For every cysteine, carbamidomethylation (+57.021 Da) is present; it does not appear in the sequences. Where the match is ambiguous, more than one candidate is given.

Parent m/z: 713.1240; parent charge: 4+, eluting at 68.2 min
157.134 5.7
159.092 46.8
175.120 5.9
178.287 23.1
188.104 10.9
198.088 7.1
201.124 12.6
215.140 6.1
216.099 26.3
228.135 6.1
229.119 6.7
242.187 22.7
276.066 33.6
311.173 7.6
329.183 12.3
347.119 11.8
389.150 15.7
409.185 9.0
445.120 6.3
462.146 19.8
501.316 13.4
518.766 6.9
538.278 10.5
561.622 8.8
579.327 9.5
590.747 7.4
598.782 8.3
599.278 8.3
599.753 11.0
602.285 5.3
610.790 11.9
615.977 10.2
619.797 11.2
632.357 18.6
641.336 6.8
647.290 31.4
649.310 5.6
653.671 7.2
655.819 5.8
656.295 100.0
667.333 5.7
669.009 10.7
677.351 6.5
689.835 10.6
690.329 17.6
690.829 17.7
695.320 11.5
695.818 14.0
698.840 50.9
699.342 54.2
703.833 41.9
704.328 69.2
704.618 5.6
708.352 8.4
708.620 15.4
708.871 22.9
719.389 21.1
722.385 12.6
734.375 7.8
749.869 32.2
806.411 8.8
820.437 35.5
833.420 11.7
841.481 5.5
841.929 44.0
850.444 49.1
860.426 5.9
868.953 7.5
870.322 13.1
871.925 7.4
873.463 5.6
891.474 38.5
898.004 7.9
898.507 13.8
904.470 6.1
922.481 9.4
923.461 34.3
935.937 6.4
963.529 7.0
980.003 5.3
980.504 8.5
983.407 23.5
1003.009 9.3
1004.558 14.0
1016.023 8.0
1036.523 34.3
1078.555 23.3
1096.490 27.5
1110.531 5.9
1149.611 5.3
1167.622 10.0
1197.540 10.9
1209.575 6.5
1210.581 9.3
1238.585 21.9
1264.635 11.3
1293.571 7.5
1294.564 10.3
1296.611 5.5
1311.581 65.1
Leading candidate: RKNESQLALDGGDNLAYIATSMVNLR - 0.90
Mods: none
Formula: C120H201N37O41S
Calculated mass: 2848.4501 Da
Bond coverage: 10 of 25
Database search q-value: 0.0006
Protein match: Peptide chain release factor 3 (prfC, P0A7I6)
Position in protein: 487-512
Residues whose order the peaks leave open: R1-N14, V23-L25
Annotation: 175.120 -> y1, 311.173 -> internal SQL-H2O, 329.183 -> internal SQL, 501.316 -> y4, 561.622 -> b16 3+, 615.977 -> b17 3+, 632.357 -> y5, 653.671 -> b18 3+, 677.351 -> b19 3+, 708.620 -> precursor-H2O 4+, 708.871 -> precursor-NH3 4+, 719.389 -> y6, 749.869 -> b14 2+, 806.411 -> b15 2+, 820.437 -> y7, 833.420 -> b16-NH3 2+, 841.929 -> b16 2+, 873.463 -> y8-H2O, 891.474 -> y8, 923.461 -> b17 2+, 980.003 -> b18 2+, 980.504 -> b18 2+ isotope, 1004.558 -> y9, 1149.611 -> y10-H2O, 1167.622 -> y10

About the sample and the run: The biological material was derived from Escherichia coli. The sample: fraction: peptide SEC fraction 7. enzyme=trypsin. The instrument in this experiment was Orbitrap Fusion Lumos; ions were fragmented by HCD.